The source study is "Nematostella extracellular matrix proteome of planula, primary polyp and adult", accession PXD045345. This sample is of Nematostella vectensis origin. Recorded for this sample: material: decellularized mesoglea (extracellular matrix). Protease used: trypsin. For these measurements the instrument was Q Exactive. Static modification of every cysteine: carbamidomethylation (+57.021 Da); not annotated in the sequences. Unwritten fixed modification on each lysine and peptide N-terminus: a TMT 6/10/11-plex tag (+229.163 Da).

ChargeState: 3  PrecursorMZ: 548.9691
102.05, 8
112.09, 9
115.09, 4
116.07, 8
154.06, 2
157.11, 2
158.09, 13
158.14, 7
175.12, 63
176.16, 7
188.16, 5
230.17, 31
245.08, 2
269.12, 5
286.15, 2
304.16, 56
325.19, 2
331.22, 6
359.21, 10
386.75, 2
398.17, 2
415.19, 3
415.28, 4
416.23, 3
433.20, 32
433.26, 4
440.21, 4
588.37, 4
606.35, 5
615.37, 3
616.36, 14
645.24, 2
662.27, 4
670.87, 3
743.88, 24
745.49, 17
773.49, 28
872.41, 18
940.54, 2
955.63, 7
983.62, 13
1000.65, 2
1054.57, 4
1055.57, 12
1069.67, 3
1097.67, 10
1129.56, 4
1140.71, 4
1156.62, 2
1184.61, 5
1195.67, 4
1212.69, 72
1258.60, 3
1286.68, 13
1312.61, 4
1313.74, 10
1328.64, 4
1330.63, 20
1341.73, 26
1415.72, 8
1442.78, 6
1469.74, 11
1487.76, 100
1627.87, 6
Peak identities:
102.05: imm. E
112.09: imm. R-NH3
157.11: y1-H2O
158.09: y1-NH3
175.12: y1
230.17: whole tag
245.08: internal-DE
286.15: y2-H2O
304.16: y2
325.19: internal-PLN
331.22: a1
359.21: b1
415.19: y3-H2O
415.28: internal-GK
416.23: b2
433.20: y3
440.21: internal-PLND
645.24: y5-NH3
662.27: y5
745.49: a3
773.49: b3
872.41: y7
955.63: a5
983.62: b5
1069.67: a6
1097.67: b6
1195.67: b7-NH3
1212.69: b7
1286.68: y9
1313.74: a8
1341.73: b8
Interpretation: EGKPLNDEER [0.99]
Mods: only the fixed ones; Calculated mass: 1643.8884 Da; Precursor mass error: -1.8 ppm; Share of listed intensity explained: 62%; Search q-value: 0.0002; Neutral mass: 1643.885 Da; Order not shown by the fragments: P4-L5